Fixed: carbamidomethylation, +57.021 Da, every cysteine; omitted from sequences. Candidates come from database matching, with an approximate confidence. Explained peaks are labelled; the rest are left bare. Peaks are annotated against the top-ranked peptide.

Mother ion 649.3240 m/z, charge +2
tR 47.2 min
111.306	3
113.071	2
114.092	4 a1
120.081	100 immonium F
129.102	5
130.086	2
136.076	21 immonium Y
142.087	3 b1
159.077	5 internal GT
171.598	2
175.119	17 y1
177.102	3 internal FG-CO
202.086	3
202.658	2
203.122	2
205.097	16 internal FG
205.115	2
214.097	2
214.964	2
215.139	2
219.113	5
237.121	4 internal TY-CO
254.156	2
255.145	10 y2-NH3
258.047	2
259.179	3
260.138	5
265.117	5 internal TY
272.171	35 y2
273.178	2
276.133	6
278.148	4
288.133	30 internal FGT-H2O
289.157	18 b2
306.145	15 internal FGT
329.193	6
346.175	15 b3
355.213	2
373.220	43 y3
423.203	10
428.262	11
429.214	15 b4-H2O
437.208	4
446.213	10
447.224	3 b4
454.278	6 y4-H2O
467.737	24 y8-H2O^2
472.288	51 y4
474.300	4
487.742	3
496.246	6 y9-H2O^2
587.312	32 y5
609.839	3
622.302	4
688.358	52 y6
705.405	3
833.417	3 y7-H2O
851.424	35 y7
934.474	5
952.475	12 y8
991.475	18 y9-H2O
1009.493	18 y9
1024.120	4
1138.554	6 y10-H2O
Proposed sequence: [Acetyl]-VFGTYTDVTPR 99%
Theoretical neutral mass: 1296.6350 Da
Precursor mass error: -1.2 ppm
Explained intensity: 83%
From protein: StAR-related lipid transfer protein 7, mitochondrial (STARD7, Q9NQZ5)
Residues: 167-177
Precursor neutral mass: 1296.633 Da

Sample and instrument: The sample was sourced from Homo sapiens. Digestion was done with trypsin. For these spectra the fragmentation method was HCD.